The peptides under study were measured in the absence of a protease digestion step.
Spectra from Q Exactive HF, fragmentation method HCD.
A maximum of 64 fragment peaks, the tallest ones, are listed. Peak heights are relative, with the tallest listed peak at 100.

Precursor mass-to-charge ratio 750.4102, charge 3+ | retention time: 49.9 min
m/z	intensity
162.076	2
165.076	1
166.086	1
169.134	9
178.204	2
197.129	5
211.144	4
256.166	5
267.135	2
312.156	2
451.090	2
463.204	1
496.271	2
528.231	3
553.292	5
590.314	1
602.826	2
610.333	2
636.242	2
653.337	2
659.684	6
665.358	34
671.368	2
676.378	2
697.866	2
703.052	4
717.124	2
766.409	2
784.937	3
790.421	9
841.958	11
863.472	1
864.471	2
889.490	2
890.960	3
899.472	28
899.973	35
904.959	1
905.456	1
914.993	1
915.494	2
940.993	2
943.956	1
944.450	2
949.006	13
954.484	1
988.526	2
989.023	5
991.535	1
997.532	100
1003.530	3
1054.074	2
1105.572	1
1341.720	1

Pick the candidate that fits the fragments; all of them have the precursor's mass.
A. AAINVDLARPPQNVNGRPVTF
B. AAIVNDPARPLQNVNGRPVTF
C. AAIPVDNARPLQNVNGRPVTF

Option C: AAIPVDNARPLQNVNGRPVTF.

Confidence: 0.99
Peak labels: y1 (166.086); int(PV-CO) (169.134); int(PV) (197.129); int(IP) (211.144); b3 (256.166); y2 (267.135); int(PVD) (312.156); int(PVDNAR) (653.337); y18+++ (665.358); y12++ (671.368); y6 (676.378); y19+++ (703.052); y14++ (784.937); y7 (790.421); y15++ (841.958); y8 (889.490); y16-NH3++ (890.960); y16++ (899.472); y16++ 13C (899.973); y17++ (949.006); b10-NH3 (988.526); y18-NH3++ (989.023); y18++ (997.532); y9 (1003.530); y19++ (1054.074); y12 (1341.720)